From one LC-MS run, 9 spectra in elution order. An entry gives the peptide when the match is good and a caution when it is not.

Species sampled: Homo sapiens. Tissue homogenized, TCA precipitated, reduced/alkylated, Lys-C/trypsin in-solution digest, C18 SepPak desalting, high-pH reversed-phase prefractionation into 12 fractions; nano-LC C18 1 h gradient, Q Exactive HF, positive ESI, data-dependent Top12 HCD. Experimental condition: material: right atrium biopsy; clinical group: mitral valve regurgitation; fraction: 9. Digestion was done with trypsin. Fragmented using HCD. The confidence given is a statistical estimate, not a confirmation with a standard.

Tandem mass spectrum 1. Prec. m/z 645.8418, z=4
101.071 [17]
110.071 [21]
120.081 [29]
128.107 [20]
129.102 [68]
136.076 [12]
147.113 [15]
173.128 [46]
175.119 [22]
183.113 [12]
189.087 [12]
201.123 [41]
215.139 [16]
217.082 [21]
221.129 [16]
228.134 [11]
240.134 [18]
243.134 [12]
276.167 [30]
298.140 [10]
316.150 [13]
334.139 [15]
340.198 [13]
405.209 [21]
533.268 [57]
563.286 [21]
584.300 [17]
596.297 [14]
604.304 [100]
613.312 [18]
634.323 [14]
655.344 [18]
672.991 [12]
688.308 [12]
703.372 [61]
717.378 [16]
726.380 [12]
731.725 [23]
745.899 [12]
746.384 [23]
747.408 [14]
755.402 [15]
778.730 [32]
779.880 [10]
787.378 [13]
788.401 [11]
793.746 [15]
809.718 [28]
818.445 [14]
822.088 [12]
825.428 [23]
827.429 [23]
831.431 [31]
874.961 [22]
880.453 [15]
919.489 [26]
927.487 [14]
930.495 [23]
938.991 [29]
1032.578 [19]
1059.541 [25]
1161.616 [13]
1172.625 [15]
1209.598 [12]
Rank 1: VTDAPNKSEISKHIEVQVAQETR via the M+1 peak
Estimated confidence: very strong
Not ruled out: n/a
Modifications: none
Theoretical neutral mass: 2578.3351 Da
Matched peaks: 101.071 is immonium Q | 110.071 is immonium H | 173.128 is a2 | 175.119 is y1 | 183.113 is b2-H2O | 189.087 is internal TD-CO | 201.123 is b2 | 215.139 is internal EI-CO | 217.082 is internal TD | 228.134 is internal VQ | 243.134 is internal EI | 276.167 is y2 | 298.140 is b3-H2O | 316.150 is b3 | 340.198 is internal PNK | 405.209 is y3 | 533.268 is y4 | 604.304 is y5 | 655.344 is y11++ | 703.372 is y6 | 726.380 is b7 | 731.725 is y19+++ | 755.402 is y20+++ | 793.746 is y21+++ | 825.428 is b15++ | 827.429 is y22+++ | 831.431 is y7 | 874.961 is b16++ | 927.487 is y16++ | 930.495 is y8 | 938.991 is b17++ | 1059.541 is y9 | 1172.625 is y10

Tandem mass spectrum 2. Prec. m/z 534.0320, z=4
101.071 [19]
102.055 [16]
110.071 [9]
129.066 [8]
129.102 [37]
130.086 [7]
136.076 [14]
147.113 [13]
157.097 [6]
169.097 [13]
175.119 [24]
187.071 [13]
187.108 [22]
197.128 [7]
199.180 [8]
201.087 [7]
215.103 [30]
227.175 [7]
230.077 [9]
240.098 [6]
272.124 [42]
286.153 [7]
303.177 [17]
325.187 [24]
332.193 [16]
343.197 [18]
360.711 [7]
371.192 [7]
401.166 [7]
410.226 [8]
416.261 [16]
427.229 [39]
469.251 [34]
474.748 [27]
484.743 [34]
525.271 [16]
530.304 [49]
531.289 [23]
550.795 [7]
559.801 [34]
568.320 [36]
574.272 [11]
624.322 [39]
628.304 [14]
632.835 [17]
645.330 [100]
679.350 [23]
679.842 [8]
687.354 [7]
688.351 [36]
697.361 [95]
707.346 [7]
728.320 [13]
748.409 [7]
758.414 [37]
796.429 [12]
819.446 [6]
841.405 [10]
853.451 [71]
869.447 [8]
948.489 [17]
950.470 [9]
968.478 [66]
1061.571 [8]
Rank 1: KKHAD(-18.01)SVAELGEQIDNLQR
Estimated confidence: moderate
Not ruled out: KKHADS(-18.01)VAELGEQIDNLQR [very weak]
Matched peaks under the best match: 101.071 is immonium Q | 102.055 is immonium E | 110.071 is immonium H | 129.102 is b2++ | 169.097 is internal SV-H2O | 175.119 is y1 | 187.071 is internal GE | 187.108 is internal SV | 201.087 is internal AE | 230.077 is internal DN | 286.153 is y2-NH3 | 303.177 is y2 | 371.192 is internal EQI | 410.226 is b8++ | 416.261 is y3 | 474.748 is b9++ | 530.304 is y4 | 531.289 is b10++ | 550.795 is b11-H2O++ | 559.801 is b11++ | 624.322 is b12++ | 628.304 is y5-NH3 | 645.330 is y5 | 679.350 is b13-H2O++ | 679.842 is b13-NH3++ | 688.351 is b13++ | 748.409 is b7 | 758.414 is y6 | 819.446 is b8 | 869.447 is y7-NH3 | 948.489 is b9 | 1061.571 is b10

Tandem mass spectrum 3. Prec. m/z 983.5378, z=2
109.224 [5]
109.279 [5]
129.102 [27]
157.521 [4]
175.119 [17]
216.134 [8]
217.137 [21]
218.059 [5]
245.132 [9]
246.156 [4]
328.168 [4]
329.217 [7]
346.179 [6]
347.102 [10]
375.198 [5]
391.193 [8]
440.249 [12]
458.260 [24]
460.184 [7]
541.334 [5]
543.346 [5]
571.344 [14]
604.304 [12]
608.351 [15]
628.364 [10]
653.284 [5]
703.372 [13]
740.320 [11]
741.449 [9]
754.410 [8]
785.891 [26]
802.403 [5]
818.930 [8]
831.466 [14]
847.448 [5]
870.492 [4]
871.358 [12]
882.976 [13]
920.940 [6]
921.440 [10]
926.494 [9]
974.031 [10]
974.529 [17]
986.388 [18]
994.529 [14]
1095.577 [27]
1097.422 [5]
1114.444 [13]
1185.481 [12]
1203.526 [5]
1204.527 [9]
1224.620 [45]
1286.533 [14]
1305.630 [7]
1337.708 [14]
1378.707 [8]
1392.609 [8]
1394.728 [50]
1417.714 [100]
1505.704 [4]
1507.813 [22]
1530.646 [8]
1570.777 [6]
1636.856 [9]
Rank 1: LSKELGIETYKVNVSER via the M+1 peak
Estimated confidence: very strong
Not ruled out: n/a
Modifications: none
Theoretical neutral mass: 1964.0579 Da
Matched peaks: 175.119 is y1 | 216.134 is internal SK | 329.217 is b3 | 391.193 is y3 | 440.249 is b4-H2O | 458.260 is b4 | 543.346 is a5 | 571.344 is b5 | 604.304 is y5 | 628.364 is b6 | 703.372 is y6 | 741.449 is b7 | 754.410 is y13++ | 818.930 is y14++ | 831.466 is y7 | 870.492 is b8 | 882.976 is y15++ | 926.494 is y16++ | 974.031 is precursor-H2O++ | 974.529 is precursor-NH3++ | 994.529 is y8 | 1095.577 is y9 | 1224.620 is y10 | 1337.708 is y11 | 1394.728 is y12 | 1507.813 is y13 | 1636.856 is y14

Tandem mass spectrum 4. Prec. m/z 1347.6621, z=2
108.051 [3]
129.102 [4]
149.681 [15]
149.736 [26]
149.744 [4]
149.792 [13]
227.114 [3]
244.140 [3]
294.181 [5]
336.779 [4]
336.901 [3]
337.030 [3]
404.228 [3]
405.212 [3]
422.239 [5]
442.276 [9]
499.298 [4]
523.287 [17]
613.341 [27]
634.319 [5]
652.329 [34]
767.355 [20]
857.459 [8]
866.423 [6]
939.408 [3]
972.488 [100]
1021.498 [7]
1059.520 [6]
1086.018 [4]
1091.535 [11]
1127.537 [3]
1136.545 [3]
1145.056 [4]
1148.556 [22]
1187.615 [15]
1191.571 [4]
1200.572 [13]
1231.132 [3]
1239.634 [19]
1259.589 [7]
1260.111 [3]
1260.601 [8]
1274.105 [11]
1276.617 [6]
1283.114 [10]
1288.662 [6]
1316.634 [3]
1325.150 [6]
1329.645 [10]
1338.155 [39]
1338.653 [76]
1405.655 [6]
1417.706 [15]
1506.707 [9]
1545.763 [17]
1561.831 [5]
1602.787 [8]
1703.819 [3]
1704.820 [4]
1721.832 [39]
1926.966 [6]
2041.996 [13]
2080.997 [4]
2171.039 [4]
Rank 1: SRVVGNPFDSKTEQGPQVDETQFK via the M+1 peak
Estimated confidence: very strong
Not ruled out: n/a
Modifications: none
Theoretical neutral mass: 2692.3093 Da
Matched peaks: 129.102 is y1-H2O | 227.114 is b2-NH3 | 244.140 is b2 | 294.181 is y2 | 404.228 is y3-H2O | 405.212 is y3-NH3 | 422.239 is y3 | 442.276 is b4 | 499.298 is b5 | 523.287 is y4 | 613.341 is b6 | 634.319 is y5-H2O | 652.329 is y5 | 767.355 is y6 | 857.459 is b8 | 866.423 is y7 | 972.488 is b9 | 1021.498 is b19++ | 1059.520 is b10 | 1086.018 is b20++ | 1091.535 is y9 | 1127.537 is b21-H2O++ | 1136.545 is b21++ | 1148.556 is y10 | 1187.615 is b11 | 1191.571 is b22-H2O++ | 1200.572 is b22++ | 1259.589 is y11-NH3 | 1260.601 is y11-NH3 isotope | 1274.105 is b23++ | 1276.617 is y11 | 1288.662 is b12 | 1338.155 is precursor-H2O++ | 1338.653 is precursor-NH3++ | 1405.655 is y12 | 1417.706 is b13 | 1506.707 is y13 | 1545.763 is b14 | 1602.787 is b15 | 1703.819 is y15-H2O | 1704.820 is y15-NH3 | 1721.832 is y15 | 1926.966 is b18 | 2041.996 is b19 | 2080.997 is y18 | 2171.039 is b20

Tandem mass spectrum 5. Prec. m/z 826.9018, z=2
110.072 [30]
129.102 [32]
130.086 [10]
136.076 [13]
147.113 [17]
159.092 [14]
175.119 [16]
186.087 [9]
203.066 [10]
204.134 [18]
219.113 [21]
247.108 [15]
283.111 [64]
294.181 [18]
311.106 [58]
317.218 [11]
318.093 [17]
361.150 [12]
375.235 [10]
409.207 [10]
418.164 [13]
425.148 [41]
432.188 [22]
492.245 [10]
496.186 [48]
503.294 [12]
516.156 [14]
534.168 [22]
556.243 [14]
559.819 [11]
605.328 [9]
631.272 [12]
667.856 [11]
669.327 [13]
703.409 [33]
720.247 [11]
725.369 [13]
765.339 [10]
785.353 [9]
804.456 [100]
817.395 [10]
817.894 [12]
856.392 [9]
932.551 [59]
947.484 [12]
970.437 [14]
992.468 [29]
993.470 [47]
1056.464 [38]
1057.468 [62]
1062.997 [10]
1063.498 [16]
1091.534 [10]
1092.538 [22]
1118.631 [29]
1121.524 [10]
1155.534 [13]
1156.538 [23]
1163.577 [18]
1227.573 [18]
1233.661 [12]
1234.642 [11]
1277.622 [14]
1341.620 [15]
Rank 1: SDDTDWKTSIQSLR via the M+1 peak
Estimated confidence: very strong
Not ruled out: n/a
Modifications: none
Theoretical neutral mass: 1650.7849 Da
Matched peaks: 159.092 is immonium W | 175.119 is y1 | 203.066 is b2 | 318.093 is b3 | 375.235 is y3 | 503.294 is y4 | 516.156 is b5-H2O | 534.168 is b5 | 559.819 is y9++ | 667.856 is y11++ | 703.409 is y6 | 720.247 is b6 | 725.369 is y12++ | 804.456 is y7 | 817.395 is precursor-H2O++ | 817.894 is precursor-H2O++ isotope | 932.551 is y8 | 1118.631 is y9 | 1233.661 is y10

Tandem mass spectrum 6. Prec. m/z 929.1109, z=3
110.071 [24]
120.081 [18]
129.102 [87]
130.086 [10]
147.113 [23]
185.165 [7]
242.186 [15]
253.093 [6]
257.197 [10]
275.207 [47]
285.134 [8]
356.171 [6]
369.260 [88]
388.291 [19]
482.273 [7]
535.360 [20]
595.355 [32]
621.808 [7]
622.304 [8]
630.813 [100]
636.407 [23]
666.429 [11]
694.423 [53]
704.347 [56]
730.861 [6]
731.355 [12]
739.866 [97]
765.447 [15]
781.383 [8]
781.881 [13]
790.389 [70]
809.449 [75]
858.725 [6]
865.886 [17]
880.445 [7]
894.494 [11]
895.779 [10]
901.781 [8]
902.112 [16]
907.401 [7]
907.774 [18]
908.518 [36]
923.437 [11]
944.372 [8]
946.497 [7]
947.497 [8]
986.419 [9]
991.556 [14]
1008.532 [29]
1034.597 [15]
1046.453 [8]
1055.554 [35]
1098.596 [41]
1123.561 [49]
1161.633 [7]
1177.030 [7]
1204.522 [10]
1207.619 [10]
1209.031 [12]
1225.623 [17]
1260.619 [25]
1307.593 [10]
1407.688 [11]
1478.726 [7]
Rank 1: LVRPEVDVM(+15.99)C(+47.98)TAFHDNEETFLKK
Estimated confidence: strong
Not ruled out: n/a
Modifications: oxidation on M9 and trioxidation on C10
Theoretical neutral mass: 2784.3099 Da
Matched peaks: 110.071 is immonium H | 120.081 is immonium F | 129.102 is y1-H2O | 130.086 is y1-NH3 | 147.113 is y1 | 185.165 is a2 | 242.186 is internal LK | 253.093 is internal HD | 257.197 is y2-H2O | 275.207 is y2 | 285.134 is internal FH | 356.171 is internal AFH | 369.260 is b3 | 388.291 is y3 | 482.273 is internal VRPE | 535.360 is y4 | 595.355 is b5 | 621.808 is y10-H2O++ | 622.304 is y10-NH3++ | 630.813 is y10++ | 636.407 is y5 | 666.429 is a6 | 694.423 is b6 | 704.347 is y11++ | 730.861 is y12-H2O++ | 731.355 is y12-NH3++ | 739.866 is y12++ | 765.447 is y6 | 781.383 is y13-H2O++ | 781.881 is y13-NH3++ | 790.389 is y13++ | 809.449 is b7 | 865.886 is y14++ | 894.494 is y7 | 907.774 is precursor-CH4SO+++ | 908.518 is b8 | 923.437 is precursor-NH3+++ | 991.556 is b9-CH4SO | 1008.532 is y8 | 1046.453 is y17++ | 1055.554 is b9 | 1123.561 is y9 | 1177.030 is y20-CH4SO++ | 1209.031 is y20++ | 1260.619 is y10 | 1307.593 is b11 | 1407.688 is y11 | 1478.726 is y12

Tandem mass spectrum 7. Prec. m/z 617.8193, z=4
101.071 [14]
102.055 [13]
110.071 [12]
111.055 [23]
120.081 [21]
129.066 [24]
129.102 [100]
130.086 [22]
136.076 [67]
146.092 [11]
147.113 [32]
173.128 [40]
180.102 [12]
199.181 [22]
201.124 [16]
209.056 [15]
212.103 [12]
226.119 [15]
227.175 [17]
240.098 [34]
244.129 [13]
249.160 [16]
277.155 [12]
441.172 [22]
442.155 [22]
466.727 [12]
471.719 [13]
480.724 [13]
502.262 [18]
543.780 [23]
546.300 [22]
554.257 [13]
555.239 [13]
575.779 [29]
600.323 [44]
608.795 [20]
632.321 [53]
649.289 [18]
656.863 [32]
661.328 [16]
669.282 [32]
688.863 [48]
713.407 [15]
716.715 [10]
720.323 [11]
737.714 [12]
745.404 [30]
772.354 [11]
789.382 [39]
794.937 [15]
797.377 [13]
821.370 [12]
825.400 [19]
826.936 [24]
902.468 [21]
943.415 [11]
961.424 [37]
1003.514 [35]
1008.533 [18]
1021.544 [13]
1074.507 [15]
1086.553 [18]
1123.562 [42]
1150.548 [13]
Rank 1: QQSDLDKYIILM(+15.99)TLQDRNEK via the M+1 peak
Estimated confidence: very strong
Not ruled out: n/a
Modifications: oxidation on M12
Theoretical neutral mass: 2466.2424 Da
Matched peaks: 101.071 is a1 | 102.055 is immonium E | 129.102 is y1-H2O | 130.086 is y1-NH3 | 136.076 is immonium Y | 147.113 is y1 | 199.181 is internal II-CO | 227.175 is internal II | 240.098 is b2-NH3 | 244.129 is internal DK | 249.160 is internal YI-CO | 277.155 is internal YI | 441.172 is b4-H2O | 442.155 is b4-NH3 | 480.724 is b8-H2O++ | 502.262 is y8++ | 543.780 is y9-CH4SO++ | 546.300 is y4 | 554.257 is b5-H2O | 555.239 is b5-NH3 | 575.779 is y9++ | 600.323 is y10-CH4SO++ | 632.321 is y10++ | 656.863 is y11-CH4SO++ | 661.328 is y5 | 669.282 is b6-H2O | 688.863 is y11++ | 713.407 is y12-CH4SO++ | 737.714 is y18+++ | 745.404 is y12++ | 772.354 is y6-NH3 | 789.382 is y6 | 794.937 is y13-CH4SO++ | 797.377 is b7-H2O | 826.936 is y13++ | 902.468 is y7 | 961.424 is b8-NH3 | 1003.514 is y8 | 1074.507 is b9-NH3 | 1086.553 is y9-CH4SO | 1150.548 is y9

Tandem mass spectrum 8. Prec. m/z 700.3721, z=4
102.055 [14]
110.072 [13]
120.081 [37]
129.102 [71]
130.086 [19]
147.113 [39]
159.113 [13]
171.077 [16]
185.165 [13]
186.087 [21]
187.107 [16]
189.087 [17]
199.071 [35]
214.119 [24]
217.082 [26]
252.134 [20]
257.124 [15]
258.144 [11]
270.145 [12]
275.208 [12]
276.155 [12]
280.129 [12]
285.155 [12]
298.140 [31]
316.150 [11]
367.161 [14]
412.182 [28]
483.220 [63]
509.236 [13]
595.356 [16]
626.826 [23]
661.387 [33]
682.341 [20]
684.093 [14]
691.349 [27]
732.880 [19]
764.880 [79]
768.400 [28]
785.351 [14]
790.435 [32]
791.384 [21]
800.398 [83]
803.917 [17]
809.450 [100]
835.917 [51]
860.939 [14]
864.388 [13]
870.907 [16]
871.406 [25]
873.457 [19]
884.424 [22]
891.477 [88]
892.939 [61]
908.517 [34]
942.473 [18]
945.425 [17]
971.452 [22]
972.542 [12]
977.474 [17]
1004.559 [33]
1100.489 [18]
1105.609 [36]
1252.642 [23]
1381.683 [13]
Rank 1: IVVAMAKESVNAAFEMTLTEGSKLEK via the M+2 peak
Estimated confidence: strong
Not ruled out: n/a
Modifications: none
Theoretical neutral mass: 2795.4449 Da
Matched peaks: 102.055 is immonium E | 120.081 is immonium F | 129.102 is y1-H2O | 130.086 is y1-NH3 | 147.113 is y1 | 185.165 is a2 | 257.124 is internal NAA | 258.144 is y2-H2O | 276.155 is y2 | 285.155 is internal VNA | 298.140 is internal ESV-H2O | 316.150 is internal ESV | 661.387 is y6 | 790.435 is y7 | 891.477 is y8 | 1004.559 is y9 | 1105.609 is y10 | 1252.642 is b24-NH3++

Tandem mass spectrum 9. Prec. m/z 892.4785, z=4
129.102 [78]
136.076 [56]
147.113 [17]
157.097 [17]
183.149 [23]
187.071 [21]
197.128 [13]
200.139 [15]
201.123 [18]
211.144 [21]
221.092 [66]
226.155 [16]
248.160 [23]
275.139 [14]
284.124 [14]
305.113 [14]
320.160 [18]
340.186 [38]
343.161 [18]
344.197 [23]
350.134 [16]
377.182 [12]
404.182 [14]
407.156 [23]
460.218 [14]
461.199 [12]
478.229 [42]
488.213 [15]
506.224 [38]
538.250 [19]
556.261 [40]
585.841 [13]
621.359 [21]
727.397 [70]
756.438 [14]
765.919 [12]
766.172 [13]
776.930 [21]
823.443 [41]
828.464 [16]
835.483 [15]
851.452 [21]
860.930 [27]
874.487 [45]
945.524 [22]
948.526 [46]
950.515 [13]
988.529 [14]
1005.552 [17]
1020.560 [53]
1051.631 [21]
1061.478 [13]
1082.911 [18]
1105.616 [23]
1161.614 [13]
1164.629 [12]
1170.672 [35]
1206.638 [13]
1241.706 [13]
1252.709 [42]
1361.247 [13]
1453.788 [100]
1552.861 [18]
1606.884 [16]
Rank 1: YGVGEPLESEPVVAKNPFVVPDAPKAPEVTTVTK via the M+2 peak
Estimated confidence: strong
Not ruled out: n/a
Modifications: none
Theoretical neutral mass: 3563.8763 Da
Matched peaks: 129.102 is y1-H2O | 136.076 is immonium Y | 147.113 is y1 | 157.097 is internal GV | 183.149 is internal PL-CO | 187.071 is internal GE | 197.128 is internal PV | 200.139 is internal AK | 201.123 is internal VT | 211.144 is internal PL | 221.092 is b2 | 226.155 is internal PK | 248.160 is y2 | 284.124 is internal GEP | 320.160 is b3 | 340.186 is internal EPL | 343.161 is internal GVGE | 344.197 is internal PFV | 377.182 is b4 | 478.229 is a5 | 488.213 is b5-H2O | 506.224 is b5 | 556.261 is internal PLESE | 585.841 is y11++ | 621.359 is y12++ | 727.397 is y14++ | 776.930 is y15++ | 835.483 is y24+++ | 874.487 is y8 | 945.524 is y9 | 948.526 is y18++ | 950.515 is y27+++ | 1005.552 is y19++ | 1020.560 is y29+++ | 1061.478 is b10 | 1170.672 is y11 | 1241.706 is y12 | 1252.709 is y24++ | 1453.788 is y14 | 1552.861 is y15